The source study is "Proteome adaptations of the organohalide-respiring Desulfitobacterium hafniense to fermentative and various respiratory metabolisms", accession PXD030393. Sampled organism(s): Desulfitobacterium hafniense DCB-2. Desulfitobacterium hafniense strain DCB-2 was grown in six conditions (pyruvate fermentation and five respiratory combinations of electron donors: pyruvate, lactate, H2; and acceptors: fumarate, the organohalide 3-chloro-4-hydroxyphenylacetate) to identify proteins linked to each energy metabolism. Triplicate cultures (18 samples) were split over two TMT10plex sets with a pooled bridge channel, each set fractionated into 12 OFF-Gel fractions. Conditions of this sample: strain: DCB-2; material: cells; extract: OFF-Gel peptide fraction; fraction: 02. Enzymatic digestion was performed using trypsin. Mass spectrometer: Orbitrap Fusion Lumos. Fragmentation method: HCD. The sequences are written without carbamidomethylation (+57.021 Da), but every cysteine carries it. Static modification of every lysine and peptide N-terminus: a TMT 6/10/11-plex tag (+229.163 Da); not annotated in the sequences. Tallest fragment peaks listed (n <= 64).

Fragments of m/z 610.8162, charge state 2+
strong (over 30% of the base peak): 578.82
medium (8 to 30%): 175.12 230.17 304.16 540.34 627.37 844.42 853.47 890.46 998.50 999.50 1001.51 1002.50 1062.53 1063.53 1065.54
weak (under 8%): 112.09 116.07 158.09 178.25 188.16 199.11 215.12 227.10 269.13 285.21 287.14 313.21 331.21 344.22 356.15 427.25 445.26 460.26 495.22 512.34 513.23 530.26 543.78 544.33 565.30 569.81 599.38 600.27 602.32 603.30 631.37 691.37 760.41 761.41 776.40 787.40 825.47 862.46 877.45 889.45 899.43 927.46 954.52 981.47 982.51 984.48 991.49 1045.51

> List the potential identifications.
#1 M(ox)GGLSPEER	secure

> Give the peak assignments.
y1 at 175.12 | y2 at 304.16 | y4 at 530.26 | y7 at 787.40 | y8 at 844.42 | b5 at 691.37 | y1-17 at 158.09 | y2-17 at 287.14 | y4-17 at 513.23 | y5-17 at 600.27 | b3-64 at 427.25 | b4-64 at 540.34 | b5-64 at 627.37 | b7-64 at 853.47 | b8-64 at 982.51 | p-64^2 at 578.82 | PEE internal at 356.15 | imm(R-17) at 112.09 | cleaved tag at 230.17

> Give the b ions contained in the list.
b5.